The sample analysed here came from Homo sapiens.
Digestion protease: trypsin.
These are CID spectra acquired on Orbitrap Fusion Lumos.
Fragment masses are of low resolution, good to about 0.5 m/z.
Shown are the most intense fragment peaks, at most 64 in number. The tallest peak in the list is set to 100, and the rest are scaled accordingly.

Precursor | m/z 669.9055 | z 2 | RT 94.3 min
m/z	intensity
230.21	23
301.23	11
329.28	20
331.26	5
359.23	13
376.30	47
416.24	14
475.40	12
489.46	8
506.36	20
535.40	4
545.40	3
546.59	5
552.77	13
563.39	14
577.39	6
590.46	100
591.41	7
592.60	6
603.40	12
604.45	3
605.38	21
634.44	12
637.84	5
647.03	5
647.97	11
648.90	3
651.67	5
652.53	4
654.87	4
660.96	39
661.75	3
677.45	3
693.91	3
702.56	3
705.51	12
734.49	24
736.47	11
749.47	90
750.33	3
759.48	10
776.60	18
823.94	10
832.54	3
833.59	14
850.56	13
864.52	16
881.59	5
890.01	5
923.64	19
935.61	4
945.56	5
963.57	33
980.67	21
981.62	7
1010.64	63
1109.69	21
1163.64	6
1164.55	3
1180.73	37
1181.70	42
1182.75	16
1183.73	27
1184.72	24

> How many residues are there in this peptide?
The peptide has 8 residues.

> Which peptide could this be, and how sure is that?
1. (tmt)-VSFADTIK(tmt): confident, 99%

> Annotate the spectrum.
y1 at 376.30, y2 at 489.46, y3 at 590.46, y4 at 705.51, y5 at 776.60, y6 at 923.64, y7 at 1010.64, b1 at 329.28, b2 at 416.24, b3 at 563.39, b4 at 634.44, b5 at 749.47, b6 at 850.56, b7 at 963.57, y1-NH3 at 359.23, y5-NH3 at 759.48, b3-H2O at 545.40, b6-H2O at 832.54, b7-H2O at 945.56, a1 at 301.23, a3 at 535.40, a7 at 935.61, parent-H2O^2 at 660.96, y3 13C at 591.41, b5 13C at 750.33

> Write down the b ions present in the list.
b1, b2, b3, b4, b5, b6 and b7.

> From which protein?
Outer kinetochore KNL1 complex subunit KNL1 (KNL1, Q8NG31), residues 59 to 66.

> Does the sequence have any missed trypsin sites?
No missed cleavages.

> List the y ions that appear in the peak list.
y1, y2, y3, y4, y5, y6 and y7.